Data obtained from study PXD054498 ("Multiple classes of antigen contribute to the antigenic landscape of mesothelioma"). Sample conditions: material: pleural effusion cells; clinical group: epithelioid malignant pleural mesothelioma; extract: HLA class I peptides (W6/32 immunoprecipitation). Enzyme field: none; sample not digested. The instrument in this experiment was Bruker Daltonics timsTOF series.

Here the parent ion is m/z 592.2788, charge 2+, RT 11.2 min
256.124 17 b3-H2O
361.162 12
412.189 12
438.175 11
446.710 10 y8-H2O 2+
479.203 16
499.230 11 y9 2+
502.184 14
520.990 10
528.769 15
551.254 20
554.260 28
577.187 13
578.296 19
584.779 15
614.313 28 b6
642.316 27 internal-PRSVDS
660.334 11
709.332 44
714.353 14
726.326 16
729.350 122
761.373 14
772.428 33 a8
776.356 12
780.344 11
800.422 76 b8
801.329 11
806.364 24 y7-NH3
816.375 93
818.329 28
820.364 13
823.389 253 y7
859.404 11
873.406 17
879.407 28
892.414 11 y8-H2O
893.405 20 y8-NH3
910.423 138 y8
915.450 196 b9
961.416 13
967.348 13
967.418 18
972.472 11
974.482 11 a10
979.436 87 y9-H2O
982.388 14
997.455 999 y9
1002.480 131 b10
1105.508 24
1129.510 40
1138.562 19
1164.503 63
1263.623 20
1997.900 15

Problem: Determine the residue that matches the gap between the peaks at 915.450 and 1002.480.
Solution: Between the peaks lies a gap of 87.030, matching serine (S), for which the residue mass is 87.032.

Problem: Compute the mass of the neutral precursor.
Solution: The value is 1182.543 Da, the product of (m/z − 1.00728) and 2.

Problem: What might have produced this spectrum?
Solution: SVSSPRSVDSY
Estimated probability: 99%
Not ruled out: nothing close

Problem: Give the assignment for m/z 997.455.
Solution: The peak at m/z 997.455 is assigned to y9, which represents the last 9 residues (SSPRSVDSY), charge 1+.